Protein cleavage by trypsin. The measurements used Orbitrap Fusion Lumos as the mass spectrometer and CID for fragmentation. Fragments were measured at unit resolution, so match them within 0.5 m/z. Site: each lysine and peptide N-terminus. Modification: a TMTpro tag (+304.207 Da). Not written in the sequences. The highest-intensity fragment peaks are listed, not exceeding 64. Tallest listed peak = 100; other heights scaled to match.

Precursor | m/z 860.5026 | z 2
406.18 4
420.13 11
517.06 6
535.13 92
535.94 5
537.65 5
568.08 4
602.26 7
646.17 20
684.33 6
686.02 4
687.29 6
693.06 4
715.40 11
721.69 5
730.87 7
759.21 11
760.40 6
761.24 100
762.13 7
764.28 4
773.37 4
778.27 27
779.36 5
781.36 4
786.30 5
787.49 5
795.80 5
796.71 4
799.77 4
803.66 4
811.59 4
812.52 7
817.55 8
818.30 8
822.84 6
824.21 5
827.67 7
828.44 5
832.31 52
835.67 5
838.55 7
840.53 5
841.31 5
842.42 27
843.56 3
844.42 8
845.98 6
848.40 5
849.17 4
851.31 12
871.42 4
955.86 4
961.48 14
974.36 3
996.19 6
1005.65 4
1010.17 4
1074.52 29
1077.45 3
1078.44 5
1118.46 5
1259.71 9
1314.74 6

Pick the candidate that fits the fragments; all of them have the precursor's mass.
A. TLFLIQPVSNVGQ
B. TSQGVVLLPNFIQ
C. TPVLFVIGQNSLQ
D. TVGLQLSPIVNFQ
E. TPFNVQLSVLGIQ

Option C, TPVLFVIGQNSLQ.

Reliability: 0.99
Identified fragments:
* 646.17 = y6
* 759.21 = y7
* 1118.46 = y10
* 1314.74 = y12
* 406.18 = b1
* 602.26 = b3
* 715.40 = b4
* 961.48 = b6
* 1074.52 = b7
* 1259.71 = b9
* 841.31 = y8-NH3
* 844.42 = b5-H2O
* 687.29 = a4
* 851.31 = parent-H2O++
* 760.40 = y7 M+1